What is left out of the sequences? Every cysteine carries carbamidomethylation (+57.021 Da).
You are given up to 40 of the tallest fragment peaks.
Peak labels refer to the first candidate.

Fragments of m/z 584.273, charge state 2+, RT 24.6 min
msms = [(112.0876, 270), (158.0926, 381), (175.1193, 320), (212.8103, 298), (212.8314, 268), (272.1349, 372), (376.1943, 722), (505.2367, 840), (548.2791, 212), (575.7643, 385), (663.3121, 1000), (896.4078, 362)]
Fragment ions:
- imm. R-NH3, 112.09
- y1-NH3, 158.09
- y1, 175.12
- b2, 272.13
- y4, 376.19
- y5, 505.24
- b4, 548.28
- precursor-NH3(2+), 575.76
- b5, 663.31
- y8, 896.41
Best candidate: RDYLDESGGR [0.99]
Elemental formula: C47H74N16O19; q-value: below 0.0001; Measured neutral mass: 1166.531 Da

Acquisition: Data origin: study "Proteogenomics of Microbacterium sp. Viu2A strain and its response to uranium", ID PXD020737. This one is from Microbacterium sp. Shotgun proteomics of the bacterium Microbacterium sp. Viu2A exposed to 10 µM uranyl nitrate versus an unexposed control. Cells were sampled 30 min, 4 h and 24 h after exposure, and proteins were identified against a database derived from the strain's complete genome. Conditions of this sample: strain: Viu2A. Digestion was done with trypsin. Mass spectrometer used: Q Exactive HF.